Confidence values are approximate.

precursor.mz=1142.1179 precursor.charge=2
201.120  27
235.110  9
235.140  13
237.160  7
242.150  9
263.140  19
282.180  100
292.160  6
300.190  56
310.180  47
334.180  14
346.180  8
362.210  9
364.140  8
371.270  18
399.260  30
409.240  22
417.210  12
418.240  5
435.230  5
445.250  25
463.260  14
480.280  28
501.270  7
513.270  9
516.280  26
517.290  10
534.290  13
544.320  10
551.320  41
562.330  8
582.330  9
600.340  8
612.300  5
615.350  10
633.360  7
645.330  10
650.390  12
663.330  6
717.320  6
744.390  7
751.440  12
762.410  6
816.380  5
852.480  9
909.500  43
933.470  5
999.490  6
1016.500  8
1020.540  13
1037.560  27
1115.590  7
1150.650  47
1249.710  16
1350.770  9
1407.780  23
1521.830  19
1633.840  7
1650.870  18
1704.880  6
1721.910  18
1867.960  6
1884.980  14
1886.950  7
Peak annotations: 310.180 y2; 409.240 y3; 480.280 y4; 551.320 y5; 650.390 y6; 751.440 y7; 852.480 y8; 909.500 y9; 1037.560 y10; 1150.650 y11; 1249.710 y12; 1350.770 y13; 1407.780 y14; 1521.830 y15; 1650.870 y16; 1721.910 y17; 1884.980 y18; 201.120 b2; 300.190 b3; 399.260 b4; 562.330 b5; 633.360 b6; 762.410 b7; 933.470 b9; 1633.840 b16; 463.260 y4-NH3; 534.290 y5-NH3; 1020.540 y10-NH3; 1704.880 y17-NH3; 1867.960 y18-NH3; 282.180 b3-H2O; 544.320 b5-H2O; 615.350 b6-H2O; 744.390 b7-H2O; 1016.500 b10-H2O; 1115.590 b11-H2O; 235.110 internal-YA; 242.150 internal-LQ; 263.140 internal-VY; 362.210 internal-VVY
Proposed peptide: VTVVYAENGTVLQGTTVAAVYK (0.99)
Modifications: none | Chemical formula: C103H167N25O33 | Monoisotopic mass: 2282.2158 Da | Source protein: Serum paraoxonase/arylesterase 1 (Pon1, P55159) | Protein's organism: Rattus norvegicus

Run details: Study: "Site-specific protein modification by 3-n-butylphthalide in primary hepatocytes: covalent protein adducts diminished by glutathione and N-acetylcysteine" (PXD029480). The specimen is from Rattus norvegicus. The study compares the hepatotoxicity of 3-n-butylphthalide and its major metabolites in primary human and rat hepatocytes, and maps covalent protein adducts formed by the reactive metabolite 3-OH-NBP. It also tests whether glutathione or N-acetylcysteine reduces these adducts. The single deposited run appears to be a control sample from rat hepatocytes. The peptides come from proteins digested with trypsin. MS used: Q Exactive HF-X.